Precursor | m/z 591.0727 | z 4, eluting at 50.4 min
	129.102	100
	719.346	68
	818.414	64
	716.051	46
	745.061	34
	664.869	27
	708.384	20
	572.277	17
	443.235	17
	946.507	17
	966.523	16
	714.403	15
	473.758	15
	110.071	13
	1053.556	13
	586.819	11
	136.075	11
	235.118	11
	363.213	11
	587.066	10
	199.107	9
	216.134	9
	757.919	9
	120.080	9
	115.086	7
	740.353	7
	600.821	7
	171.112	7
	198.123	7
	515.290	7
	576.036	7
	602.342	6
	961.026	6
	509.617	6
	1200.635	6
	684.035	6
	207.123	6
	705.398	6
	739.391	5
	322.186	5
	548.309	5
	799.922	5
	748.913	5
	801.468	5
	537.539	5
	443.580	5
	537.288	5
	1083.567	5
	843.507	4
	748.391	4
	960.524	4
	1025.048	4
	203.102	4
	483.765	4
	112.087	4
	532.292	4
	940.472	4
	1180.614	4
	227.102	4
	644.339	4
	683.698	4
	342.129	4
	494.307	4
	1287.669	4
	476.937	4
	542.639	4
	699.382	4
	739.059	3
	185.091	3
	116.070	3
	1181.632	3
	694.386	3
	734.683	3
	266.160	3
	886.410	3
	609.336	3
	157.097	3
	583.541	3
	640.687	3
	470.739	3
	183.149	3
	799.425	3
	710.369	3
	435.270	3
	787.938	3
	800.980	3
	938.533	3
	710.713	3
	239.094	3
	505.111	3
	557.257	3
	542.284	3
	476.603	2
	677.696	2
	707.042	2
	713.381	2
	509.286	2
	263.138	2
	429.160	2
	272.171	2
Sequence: KSPEDLERLLPHKVFEGNRP
Match confidence: 99%
Mods: none
Elemental formula: C105H169N31O31
Precursor mass error: +0.7 ppm
Share of listed intensity explained: 57%
Protein: Glucose-6-phosphate isomerase (GPI, P06744)
Residues: 454-473
Observed mass: 2360.262 Da
Order not shown by the fragments: L6-L10, G17-N18
Annotated peaks:
- y6, 719.35
- y7, 818.41
- y18 3+, 716.05
- y19 3+, 745.06
- b12 2+, 708.38
- y5, 572.28
- y4, 443.24
- y8, 946.51
- y8 2+, 473.76
- H immonium, 110.07
- parent-NH3 4+, 586.82
- internal PH, 235.12
- internal PHK, 363.21
- parent-NH3 4+ iso1, 587.07
- b2-NH3, 199.11
- b2, 216.13
- F immonium, 120.08
- internal PEDLER, 740.35
- b2-H2O, 198.12
- b13 3+, 515.29
- y15 3+, 602.34
- y16 2+ iso1, 961.03
- y17 3+ iso1, 684.04
- internal PH-CO, 207.12
- b14 3+, 548.31
- y18 4+ iso1, 537.54
- y18 4+, 537.29
- y9, 1083.57
- y16 2+, 960.52
- y17 2+, 1025.05
- R-NH3 immonium, 112.09
- y10, 1180.61
- internal PE, 227.10
- y17 3+, 683.70
- internal PED, 342.13
- b12-H2O 2+, 699.38
- internal SP, 185.09
- y1, 116.07
- internal HK, 266.16
- b3 2+, 157.10
- y16 3+, 640.69
- b5, 557.26
- y9 2+, 542.28
- internal SPED, 429.16
- y2, 272.17

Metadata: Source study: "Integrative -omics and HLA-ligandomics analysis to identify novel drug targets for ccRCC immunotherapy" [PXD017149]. The sample was prepared from Homo sapiens. Sample conditions: material: tumor tissue; clinical group: clear cell renal cell carcinoma; extract: HLA class II peptides (Tü39 and L243 immunoprecipitation). The peptides were not produced by a protease digestion step. Instrument: LTQ Orbitrap (fragmentation by HCD).